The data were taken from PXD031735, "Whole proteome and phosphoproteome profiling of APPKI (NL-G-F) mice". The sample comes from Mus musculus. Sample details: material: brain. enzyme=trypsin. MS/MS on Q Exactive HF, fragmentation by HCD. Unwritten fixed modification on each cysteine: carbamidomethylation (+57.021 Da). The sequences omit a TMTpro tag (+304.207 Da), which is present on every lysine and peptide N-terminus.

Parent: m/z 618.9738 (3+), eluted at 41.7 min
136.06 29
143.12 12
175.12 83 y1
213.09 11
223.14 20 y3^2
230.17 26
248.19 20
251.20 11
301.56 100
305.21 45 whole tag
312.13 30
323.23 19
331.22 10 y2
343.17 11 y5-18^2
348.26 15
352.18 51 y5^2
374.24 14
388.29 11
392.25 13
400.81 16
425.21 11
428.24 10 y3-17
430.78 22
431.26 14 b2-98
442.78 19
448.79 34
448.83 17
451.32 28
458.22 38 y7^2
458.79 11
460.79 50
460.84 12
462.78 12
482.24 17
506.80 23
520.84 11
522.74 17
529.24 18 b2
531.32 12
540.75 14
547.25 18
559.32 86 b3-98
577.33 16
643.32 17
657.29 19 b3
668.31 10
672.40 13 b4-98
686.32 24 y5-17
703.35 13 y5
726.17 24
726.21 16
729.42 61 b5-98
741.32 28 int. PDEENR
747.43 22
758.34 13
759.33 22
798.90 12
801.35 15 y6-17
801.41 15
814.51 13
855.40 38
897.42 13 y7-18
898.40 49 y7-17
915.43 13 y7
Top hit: S(ph)GQLGLPDEENRR - very strong
Mods: phosphorylation on S1 | Formula: C67[13C]7H125N22[15N]2O29P | Error: +2.1 ppm | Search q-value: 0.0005 | Precursor neutral mass: 1853.900 Da | Residues whose order the peaks leave open: S1-G2, L4-L6, P7-D8